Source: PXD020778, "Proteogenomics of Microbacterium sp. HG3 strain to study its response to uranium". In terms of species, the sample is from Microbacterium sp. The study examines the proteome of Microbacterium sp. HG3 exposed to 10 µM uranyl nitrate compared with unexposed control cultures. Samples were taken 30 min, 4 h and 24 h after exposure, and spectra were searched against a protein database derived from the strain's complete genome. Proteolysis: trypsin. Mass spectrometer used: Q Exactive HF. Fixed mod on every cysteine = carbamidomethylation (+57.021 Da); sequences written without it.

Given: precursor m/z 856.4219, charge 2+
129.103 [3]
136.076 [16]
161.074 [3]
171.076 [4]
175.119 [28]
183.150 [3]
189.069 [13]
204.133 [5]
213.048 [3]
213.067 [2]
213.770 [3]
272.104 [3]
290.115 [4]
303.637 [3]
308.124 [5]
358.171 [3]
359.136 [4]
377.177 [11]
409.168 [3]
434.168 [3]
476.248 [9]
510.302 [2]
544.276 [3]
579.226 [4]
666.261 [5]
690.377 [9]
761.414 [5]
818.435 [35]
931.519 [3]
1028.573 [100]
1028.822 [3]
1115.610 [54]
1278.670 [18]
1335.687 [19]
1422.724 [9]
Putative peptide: GMTSGYSPIGATIVSDR
Estimated probability: 99%
Modified residues: none; Matched intensity: 85%; Bond coverage: 12 of 16; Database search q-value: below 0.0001; Observed mass: 1710.829 Da
Fragment matches:
y(10)+ 1028.573
y(11)+ 1115.610
y(8)+ 818.435
y(1)+ 175.119
y(12)+ 1278.670
imm Y 136.076
b(2)+ 189.069
y(3)+ 377.177
y(6)+ 690.377
y(14)+ 1422.724
y(4)+ 476.248
b(7)-H2O+ 666.261
y(7)+ 761.414
int. SGY 308.124
b(6)-H2O+ 579.226
b(4)-H2O+ 359.136
b(3)+ 290.115
a(2)+ 161.074
b(5)+ 434.168
b(3)-H2O+ 272.104
y(9)+ 931.519